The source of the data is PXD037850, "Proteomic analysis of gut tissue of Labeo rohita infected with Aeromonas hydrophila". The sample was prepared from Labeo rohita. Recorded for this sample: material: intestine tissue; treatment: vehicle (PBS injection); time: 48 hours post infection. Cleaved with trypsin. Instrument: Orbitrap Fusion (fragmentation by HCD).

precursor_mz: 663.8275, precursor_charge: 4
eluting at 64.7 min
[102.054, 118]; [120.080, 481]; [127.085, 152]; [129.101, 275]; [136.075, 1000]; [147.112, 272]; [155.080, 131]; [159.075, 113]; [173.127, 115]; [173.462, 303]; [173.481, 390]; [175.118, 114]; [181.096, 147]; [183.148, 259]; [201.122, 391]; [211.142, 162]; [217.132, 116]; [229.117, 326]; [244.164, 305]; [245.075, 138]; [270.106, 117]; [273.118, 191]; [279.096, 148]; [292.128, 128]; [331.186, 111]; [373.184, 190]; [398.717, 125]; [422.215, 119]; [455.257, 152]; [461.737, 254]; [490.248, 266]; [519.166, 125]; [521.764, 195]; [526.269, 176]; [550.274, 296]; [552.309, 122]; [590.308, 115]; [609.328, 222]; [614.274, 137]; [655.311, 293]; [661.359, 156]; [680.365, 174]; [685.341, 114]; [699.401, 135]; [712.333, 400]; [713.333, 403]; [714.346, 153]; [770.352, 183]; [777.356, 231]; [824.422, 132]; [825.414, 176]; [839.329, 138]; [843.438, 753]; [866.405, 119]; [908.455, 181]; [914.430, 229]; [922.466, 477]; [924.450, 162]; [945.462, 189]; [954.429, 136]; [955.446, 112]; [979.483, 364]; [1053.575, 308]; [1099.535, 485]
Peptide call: YQGQHVPGSPFQFTVGPLGEGGAH(+57.02)K 70%
Precursor neutral mass: 2651.281 Da
Peak labels: y1 at 147.112; y5 at 526.269; y6 at 655.311; y7 at 712.333; y8 at 825.414; y9 at 922.466; y9++ at 461.737; y10 at 979.483; y10++ at 490.248; y12++ at 590.308; b2 at 292.128; b6 at 713.333; b9 at 954.429; b17++ at 914.430; y1-H2O at 129.101; a6 at 685.341; internal-PFQ at 373.184; internal-GQHV at 422.215; imm. E at 102.054; imm. F at 120.080; imm. Y at 136.075